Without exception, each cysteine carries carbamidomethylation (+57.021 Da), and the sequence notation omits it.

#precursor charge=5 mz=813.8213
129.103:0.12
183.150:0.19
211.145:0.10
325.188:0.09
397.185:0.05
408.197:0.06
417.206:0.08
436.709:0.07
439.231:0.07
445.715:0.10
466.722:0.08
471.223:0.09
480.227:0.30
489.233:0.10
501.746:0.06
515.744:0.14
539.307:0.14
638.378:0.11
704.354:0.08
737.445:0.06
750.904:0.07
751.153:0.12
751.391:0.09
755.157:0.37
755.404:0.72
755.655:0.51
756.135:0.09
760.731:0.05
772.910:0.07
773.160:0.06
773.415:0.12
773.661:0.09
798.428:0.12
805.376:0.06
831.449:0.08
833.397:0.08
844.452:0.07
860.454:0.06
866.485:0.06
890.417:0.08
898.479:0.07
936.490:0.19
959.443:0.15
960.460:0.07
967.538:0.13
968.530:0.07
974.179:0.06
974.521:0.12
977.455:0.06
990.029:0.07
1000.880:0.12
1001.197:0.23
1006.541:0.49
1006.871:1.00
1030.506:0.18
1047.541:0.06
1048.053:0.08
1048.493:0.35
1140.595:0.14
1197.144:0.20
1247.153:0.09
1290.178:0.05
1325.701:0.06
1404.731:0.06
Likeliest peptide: SGVKTSGSEGSAPINNSVISVDYKSFKATWTEVVHINR, probability 0.99
Theoretical neutral mass: 4064.0603 Da | Mass error: +2.4 ppm | Share of listed intensity explained: 60% | Protein match: Dual specificity calcium/calmodulin-dependent 3',5'-cyclic nucleotide phosphodiesterase 1C (PDE1C, Q14123) | Protein's organism: Homo sapiens | Precursor neutral mass: 4064.070 Da
Peak assignments:
1006.871  y26^3+ iso1
1006.541  y26^3+
1048.493  b12
480.227  b11-H2O^2+
1197.144  y20^2+
936.490  y24^3+
183.150  internal PI-CO
959.443  b11-H2O
515.744  b12-H2O^2+
539.307  y4
1140.595  y19^2+
967.538  y8
798.428  y20^3+
974.521  y25^3+ iso1
638.378  y5
489.233  b11^2+
211.145  internal PI
445.715  b10^2+
325.188  internal PIN
704.354  b8
417.206  b9^2+
833.397  b9
831.449  y21^3+
890.417  b10
990.029  y16^2+
844.452  y14^2+
898.479  y23^3+
436.709  b10-H2O^2+
439.231  internal PINN
866.485  y7
737.445  y6
1325.701  y11
408.197  b9-H2O^2+
977.455  b11
860.454  y22^3+
1047.541  y17^2+
974.179  y25^3+
1290.178  y22^2+
760.731  y19^3+

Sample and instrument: The biological source of the sample is Homo sapiens. For digestion, trypsin was used. The technique used to fragment the peptides was HCD.